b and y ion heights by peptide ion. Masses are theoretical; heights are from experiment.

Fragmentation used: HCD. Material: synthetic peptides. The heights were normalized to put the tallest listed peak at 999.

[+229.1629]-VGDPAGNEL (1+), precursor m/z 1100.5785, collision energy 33
329.24 100 (b1)
386.26 40 (b2)
501.29 999 (b3)
598.34 20 (b4)
600.30 80 (y6)
669.38 70 (b5)
726.40 30 (b6)
840.44 50 (b7)
969.48 60 (b8)

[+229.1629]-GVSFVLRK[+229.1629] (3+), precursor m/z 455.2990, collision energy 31
266.69 40 (y2^2)
287.19 60 (b1)
323.23 70 (y3^2)
372.77 40 (y4^2)
376.28 669 (y1)
386.26 110 (b2)
446.30 50 (y5^2)
473.29 400 (b3)
489.82 120 (y6^2)
494.81 300 (b7^2)
532.38 10 (y2)
539.35 90 (y7^2)
620.36 999 (b4)
645.46 20 (y3)
719.43 539 (b5)
832.51 100 (b6)

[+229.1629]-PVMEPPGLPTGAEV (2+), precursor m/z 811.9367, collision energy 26
247.13 30 (y2)
375.19 10 (y4)
426.29 30 (b2)
476.24 10 (y5)
557.33 40 (b3)
573.29 599 (y6)
686.37 430 (b4)
783.43 380 (b5)
840.45 10 (y9)
937.50 220 (y10)
1050.59 999 (b8)
1248.69 40 (b10)
1305.71 20 (b11)
1376.74 40 (b12)

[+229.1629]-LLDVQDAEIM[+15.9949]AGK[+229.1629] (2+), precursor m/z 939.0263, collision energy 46
343.25 529 (b1)
376.28 120 (y1)
433.30 190 (y2)
456.34 210 (b2)
504.33 160 (y3)
571.37 999 (b3)
670.43 130 (b4)
798.49 70 (b5)
913.52 240 (b6)
984.56 70 (b7)
1113.60 60 (b8)